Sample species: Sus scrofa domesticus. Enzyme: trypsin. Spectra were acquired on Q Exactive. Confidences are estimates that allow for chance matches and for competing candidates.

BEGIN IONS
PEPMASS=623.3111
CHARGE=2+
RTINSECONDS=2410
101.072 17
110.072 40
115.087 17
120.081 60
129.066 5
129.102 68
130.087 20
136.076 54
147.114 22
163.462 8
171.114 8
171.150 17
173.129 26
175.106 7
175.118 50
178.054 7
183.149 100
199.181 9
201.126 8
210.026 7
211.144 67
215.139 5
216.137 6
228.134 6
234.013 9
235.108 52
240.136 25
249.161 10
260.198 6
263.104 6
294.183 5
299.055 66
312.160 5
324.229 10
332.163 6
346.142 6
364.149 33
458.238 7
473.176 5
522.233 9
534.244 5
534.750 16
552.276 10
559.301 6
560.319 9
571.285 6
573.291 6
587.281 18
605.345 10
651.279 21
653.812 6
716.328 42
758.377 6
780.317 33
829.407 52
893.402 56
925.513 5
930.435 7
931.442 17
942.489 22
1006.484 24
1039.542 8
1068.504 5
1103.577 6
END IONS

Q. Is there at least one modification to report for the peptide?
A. Yes. To report: oxidation on M9.

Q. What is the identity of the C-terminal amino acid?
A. R = arginine.

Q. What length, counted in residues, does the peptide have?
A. Length: 11 residues.

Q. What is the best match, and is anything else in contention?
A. AAPLLEEEM[Oxidation]AR - high

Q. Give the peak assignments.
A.
- y7, 893.402
- y7-CH4SO, 829.407
- y1, 175.118
- y6, 780.317
- b3, 240.136
- y8, 1006.484
- y8-CH4SO, 942.489
- y5, 651.279
- y5-CH4SO, 587.281
- a2, 115.087
- y9²⁺, 552.276
- y4, 522.233
- y9-CH4SO, 1039.542
- y4-CH4SO, 458.238

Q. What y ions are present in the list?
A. y1, y4, y5, y6, y7, y8 and y9.